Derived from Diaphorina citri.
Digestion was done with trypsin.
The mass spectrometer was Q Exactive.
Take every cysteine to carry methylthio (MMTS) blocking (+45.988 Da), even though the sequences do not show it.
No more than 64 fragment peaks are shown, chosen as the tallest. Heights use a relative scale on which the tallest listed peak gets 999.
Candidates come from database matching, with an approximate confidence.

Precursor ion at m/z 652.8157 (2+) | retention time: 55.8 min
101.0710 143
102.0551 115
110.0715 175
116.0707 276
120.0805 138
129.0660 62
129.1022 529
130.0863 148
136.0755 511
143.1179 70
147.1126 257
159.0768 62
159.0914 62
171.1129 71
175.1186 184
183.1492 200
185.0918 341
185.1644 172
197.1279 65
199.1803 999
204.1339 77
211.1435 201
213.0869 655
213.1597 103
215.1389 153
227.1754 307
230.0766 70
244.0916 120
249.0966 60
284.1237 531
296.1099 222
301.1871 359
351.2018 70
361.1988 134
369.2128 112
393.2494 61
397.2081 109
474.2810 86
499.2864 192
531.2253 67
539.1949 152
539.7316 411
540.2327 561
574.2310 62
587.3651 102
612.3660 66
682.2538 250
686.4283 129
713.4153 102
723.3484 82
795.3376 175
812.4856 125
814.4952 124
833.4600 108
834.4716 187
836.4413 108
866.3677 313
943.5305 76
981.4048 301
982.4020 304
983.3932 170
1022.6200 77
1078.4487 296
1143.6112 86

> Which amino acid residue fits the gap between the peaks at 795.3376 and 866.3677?
Observed 71.0301, residue mass 71.0371, matched to alanine (A).

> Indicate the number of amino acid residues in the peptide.
11 amino acid residues.

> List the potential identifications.
LLPDALE[Methyl]NECK
Confidence in the match: good, 90%
Also possible: none

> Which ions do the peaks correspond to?
102.0551 E immonium, 129.1022 y1-H2O, 130.0863 y1-NH3, 147.1126 y1, 199.1803 a2, 227.1754 b2, 284.1237 internal PDA, 296.1099 y2, 397.2081 internal LPDA, 539.1949 y4, 539.7316 y9^2+, 682.2538 y5, 795.3376 y6, 866.3677 y7, 981.4048 y8, 982.4020 y8 13C, 1078.4487 y9